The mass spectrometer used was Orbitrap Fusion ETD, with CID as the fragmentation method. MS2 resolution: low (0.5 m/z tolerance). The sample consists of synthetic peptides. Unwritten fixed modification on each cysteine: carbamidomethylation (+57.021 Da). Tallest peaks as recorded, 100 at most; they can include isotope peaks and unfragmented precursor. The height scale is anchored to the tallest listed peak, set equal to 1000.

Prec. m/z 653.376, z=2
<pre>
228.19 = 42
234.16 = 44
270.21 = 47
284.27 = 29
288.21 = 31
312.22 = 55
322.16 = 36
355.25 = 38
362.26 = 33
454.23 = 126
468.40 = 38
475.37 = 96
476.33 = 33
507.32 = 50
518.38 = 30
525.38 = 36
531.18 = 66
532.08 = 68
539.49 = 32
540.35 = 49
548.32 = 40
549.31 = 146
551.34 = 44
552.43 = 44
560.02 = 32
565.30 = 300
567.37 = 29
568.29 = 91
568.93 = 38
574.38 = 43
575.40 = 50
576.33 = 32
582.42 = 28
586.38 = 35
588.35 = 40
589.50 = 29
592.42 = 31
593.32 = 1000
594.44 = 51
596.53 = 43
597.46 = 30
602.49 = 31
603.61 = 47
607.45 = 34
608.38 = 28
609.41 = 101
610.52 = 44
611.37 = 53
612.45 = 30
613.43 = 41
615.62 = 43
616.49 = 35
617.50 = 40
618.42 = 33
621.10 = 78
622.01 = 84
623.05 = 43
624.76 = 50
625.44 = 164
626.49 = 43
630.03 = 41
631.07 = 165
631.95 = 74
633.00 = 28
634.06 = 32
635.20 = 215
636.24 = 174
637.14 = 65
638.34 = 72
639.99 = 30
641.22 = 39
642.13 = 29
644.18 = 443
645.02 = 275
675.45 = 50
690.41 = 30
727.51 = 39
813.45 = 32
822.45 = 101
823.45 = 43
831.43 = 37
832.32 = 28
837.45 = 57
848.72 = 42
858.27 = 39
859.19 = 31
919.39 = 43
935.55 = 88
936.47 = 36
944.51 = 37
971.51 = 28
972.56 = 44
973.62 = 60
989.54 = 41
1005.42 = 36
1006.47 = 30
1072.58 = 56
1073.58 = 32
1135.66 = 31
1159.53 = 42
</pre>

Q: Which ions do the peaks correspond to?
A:
- y2+, 234.16
- y3+, 362.26
- y4+, 475.37
- y5+, 574.38
- y6+, 675.45
- y7+, 822.45
- y8+, 935.55
- y10+, 1135.66
- y10++, 568.29
- b8+, 831.43
- b9+, 944.51
- b10+, 1072.58
- b6-H2O+, 613.43
- b8-H2O+, 813.45
- precursor-H2O++, 644.18
- y4+ isotope, 476.33
- y7+ isotope, 823.45
- y8+ isotope, 936.47
- b10+ isotope, 1073.58

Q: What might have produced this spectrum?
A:
1. VASLIM[+15.9949]TVLQSK, very high

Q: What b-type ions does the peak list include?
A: b8, b9 and b10.

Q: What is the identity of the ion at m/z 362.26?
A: m/z 362.26 is identified as y3+, representing the last 3 residues (QSK), charge 1+.